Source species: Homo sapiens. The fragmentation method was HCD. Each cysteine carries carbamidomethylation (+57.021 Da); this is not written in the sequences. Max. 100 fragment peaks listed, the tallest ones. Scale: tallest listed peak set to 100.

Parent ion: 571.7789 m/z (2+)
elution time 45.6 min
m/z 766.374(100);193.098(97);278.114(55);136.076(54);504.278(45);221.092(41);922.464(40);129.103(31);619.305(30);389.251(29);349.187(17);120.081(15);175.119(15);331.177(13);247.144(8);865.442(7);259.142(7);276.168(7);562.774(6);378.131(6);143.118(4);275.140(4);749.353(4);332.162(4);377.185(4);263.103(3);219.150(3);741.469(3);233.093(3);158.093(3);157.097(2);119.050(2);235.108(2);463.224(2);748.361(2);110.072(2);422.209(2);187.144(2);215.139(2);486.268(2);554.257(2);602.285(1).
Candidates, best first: {"GYGVFDDITR": 0.99}
PTMs: none | Formula: C51H75N13O17 | Error: +2.5 ppm | Share of listed intensity explained: 94% | Cleavages seen: 8 of 9 | Source protein: Alsin (ALS2, Q96Q42) | Protein positions: 1162-1171 | Precursor neutral mass: 1141.543 Da | Order not fixed by the main ion series: G1-Y2
Assigned peaks:
175.119	y1
276.168	y2
389.251	y3
504.278	y4
619.305	y5
766.374	y6
865.442	y7
922.464	y8
221.092	b2
278.114	b3
377.185	b4
158.093	y1-NH3
259.142	y2-NH3
486.268	y4-H2O
602.285	y5-NH3
748.361	y6-H2O
749.353	y6-NH3
193.098	a2
349.187	a4
562.774	parent-H2O^2
129.103	int. GV-CO
157.097	int. GV
187.144	int. IT-CO
215.139	int. IT
219.150	int. VF-CO
235.108	int. FD-CO
247.144	int. VF
263.103	int. FD
378.131	int. FDD
120.081	Imm-F
136.076	Imm-Y